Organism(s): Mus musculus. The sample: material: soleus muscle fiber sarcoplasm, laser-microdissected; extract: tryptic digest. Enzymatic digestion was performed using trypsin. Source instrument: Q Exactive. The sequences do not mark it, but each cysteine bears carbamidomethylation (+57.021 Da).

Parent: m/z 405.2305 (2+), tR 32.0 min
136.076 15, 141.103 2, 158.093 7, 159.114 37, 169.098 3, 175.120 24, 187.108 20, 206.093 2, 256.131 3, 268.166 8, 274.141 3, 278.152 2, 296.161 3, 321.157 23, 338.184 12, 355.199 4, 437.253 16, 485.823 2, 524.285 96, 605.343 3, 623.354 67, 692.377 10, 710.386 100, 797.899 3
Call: VSVSVYR 0.99
Modifications: none | Calculated mass: 808.4443 Da | Bonds covered: 6 of 6 | Protein: Titin (Ttn, A2ASS6) | Precursor neutral mass: 808.446 Da
Fragment ions: 136.076: immonium Y, 158.093: y1-NH3, 159.114: a2, 169.098: b2-H2O, 175.120: y1, 187.108: b2, 256.131: int SVS-H2O, 268.166: b3-H2O, 274.141: int SVS, 321.157: y2-NH3, 338.184: y2, 355.199: b4-H2O, 437.253: y3, 524.285: y4, 605.343: y5-H2O, 623.354: y5, 692.377: y6-H2O, 710.386: y6